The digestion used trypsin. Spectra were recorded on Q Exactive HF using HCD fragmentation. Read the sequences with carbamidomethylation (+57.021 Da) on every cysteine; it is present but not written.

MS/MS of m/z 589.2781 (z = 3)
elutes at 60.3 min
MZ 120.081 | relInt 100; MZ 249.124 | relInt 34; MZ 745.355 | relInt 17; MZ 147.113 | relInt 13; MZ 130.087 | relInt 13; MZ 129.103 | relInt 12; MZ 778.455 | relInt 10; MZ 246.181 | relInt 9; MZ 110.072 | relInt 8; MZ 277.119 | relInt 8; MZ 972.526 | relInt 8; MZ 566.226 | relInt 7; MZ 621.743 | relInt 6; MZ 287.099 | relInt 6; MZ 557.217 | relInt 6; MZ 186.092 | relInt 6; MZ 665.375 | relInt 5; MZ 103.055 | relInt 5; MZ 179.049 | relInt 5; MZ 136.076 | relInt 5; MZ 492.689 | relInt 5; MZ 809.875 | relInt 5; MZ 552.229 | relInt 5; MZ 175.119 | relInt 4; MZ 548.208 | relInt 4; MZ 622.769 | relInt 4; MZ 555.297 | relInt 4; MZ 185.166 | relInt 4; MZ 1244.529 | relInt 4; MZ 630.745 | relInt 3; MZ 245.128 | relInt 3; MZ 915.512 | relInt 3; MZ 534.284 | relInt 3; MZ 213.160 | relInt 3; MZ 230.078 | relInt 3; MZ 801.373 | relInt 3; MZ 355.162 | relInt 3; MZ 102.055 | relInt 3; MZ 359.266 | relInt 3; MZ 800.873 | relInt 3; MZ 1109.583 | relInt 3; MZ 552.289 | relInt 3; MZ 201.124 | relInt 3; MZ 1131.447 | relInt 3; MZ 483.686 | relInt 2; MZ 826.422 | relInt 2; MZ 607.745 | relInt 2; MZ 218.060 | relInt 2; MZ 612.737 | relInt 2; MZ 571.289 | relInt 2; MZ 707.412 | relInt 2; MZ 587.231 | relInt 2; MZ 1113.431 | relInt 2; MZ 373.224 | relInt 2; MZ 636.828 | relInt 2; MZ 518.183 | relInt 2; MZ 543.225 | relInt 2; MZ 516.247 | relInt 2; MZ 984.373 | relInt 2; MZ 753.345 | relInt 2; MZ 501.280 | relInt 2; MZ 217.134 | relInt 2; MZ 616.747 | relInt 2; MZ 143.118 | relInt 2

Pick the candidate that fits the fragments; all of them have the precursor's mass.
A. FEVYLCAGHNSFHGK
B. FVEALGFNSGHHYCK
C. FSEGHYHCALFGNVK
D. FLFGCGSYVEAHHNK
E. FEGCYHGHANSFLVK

FEGCYHGHANSFLVK, listed as E.

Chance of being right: 99%
Annotation: 147.113 (y1 +K); 246.181 (y2 +V); 359.266 (y3 +L); 707.412 (y6 +NSF); 915.512 (y8 +HA); 972.526 (y9 +G); 1109.583 (y10 +H); 555.297 (y10++); 636.828 (y11++ +Y); 745.355 (y13++ +GC); 809.875 (y14++ +E); 277.119 (b2 +FE); 587.231 (b10++); 630.745 (b11++ +S); 129.103 (y1-H2O); 130.087 (y1-NH3); 800.873 (y14-H2O++); 621.743 (b11-H2O++); 249.124 (a2); 185.166 (internal-LV-CO); 213.160 (internal-LV); 218.060 (internal-GC); 518.183 (internal-GCYH); 102.055 (imm. E); 110.072 (imm. H); 120.081 (imm. F); 136.076 (imm. Y); 801.373 (y14-H2O++ iso1)